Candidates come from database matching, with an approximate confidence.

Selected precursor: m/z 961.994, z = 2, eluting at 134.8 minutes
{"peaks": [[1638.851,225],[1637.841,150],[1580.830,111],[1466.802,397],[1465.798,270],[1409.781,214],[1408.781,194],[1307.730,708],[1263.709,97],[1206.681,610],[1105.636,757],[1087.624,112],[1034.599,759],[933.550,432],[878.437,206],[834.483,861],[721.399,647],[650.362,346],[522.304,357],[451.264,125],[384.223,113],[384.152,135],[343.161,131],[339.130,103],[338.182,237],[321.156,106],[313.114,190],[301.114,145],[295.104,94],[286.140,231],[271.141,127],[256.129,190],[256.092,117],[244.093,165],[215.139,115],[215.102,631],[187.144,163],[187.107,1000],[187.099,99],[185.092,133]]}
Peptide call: DVAGDGTTTATVLAQAIYR (confident)
Modifications: none
Chemical formula: C82H135N23O30
Calculated monoisotopic mass: 1921.9745 Da
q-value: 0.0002
Protein's organism: Chlorobaculum tepidum
Interpreted peaks: 338.182 -> y2, 451.264 -> y3, 522.304 -> y4, 650.362 -> y5, 721.399 -> y6, 834.483 -> y7, 933.550 -> y8, 1034.599 -> y9, 1105.636 -> y10, 1206.681 -> y11, 1307.730 -> y12, 1408.781 -> y13, 1465.798 -> y14, 1580.830 -> y15, 1637.841 -> y16, 215.102 -> b2, 286.140 -> b3, 343.161 -> b4, 321.156 -> y2-17, 1087.624 -> y10-18, 187.107 -> a2, 244.093 -> internal-AGD, 271.141 -> internal-AQA, 301.114 -> internal-AGDG, 384.223 -> internal-LAQA, 1409.781 -> y13+i, 1466.802 -> y14+i, 1638.851 -> y16+i

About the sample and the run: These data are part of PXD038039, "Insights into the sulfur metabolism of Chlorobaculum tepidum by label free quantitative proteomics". Species sampled: Chlorobaculum tepidum TLS. Sample conditions: material: whole cell lysate; time: 40 hours post incubation. Proteolysis was carried out with trypsin. Fragmented using HCD.